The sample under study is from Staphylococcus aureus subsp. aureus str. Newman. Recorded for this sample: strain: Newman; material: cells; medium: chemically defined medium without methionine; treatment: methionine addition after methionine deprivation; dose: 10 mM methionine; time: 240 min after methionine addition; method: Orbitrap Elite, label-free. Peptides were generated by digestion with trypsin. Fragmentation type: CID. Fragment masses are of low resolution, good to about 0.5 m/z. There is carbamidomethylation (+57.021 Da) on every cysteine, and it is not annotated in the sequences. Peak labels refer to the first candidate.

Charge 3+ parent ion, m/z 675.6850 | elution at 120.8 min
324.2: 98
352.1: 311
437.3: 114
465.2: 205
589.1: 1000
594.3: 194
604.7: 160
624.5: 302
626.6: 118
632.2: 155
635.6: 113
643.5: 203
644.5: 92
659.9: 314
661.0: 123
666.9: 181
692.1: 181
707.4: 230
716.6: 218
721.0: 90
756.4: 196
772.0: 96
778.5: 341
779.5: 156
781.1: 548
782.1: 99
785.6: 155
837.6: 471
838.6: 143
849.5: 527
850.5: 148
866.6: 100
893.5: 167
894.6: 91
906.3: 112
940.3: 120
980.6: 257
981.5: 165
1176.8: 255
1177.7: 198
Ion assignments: 643.5 is y4 | 756.4 is y5 +I | 893.5 is y6 +H | 980.6 is y7 +S | 1176.8 is y9 +PV | 589.1 is y9++ | 624.5 is y10++ +A | 659.9 is y11++ +A | 716.6 is y12++ +L | 781.1 is y13++ +E | 837.6 is y14++ +I | 906.3 is y15++ +H | 604.7 is y15+++ | 352.1 is b3 +[+26.0157]-MGH | 465.2 is b4 +I | 594.3 is b5 +E | 707.4 is b6 +L | 778.5 is b7 +A | 849.5 is b8 +A | 635.6 is b12++ | 692.1 is b13++ +I | 866.6 is b15++ +WY | 940.3 is b16++ +F | 772.0 is y13-H2O++ | 626.6 is b12-H2O++ | 324.2 is a3 | 644.5 is y4 13C | 779.5 is b7 13C | 850.5 is b8 13C | 894.6 is y6 13C | 981.5 is y7 13C | 1177.7 is y9 13C
What it could be:
1) [+26.0157]-MGHIELAAPVSHIWYFK, 85%
Precursor error: -0.5 ppm
Explained intensity: 88%
Order not shown by the fragments: M1-G2, P9-V10, W14-Y15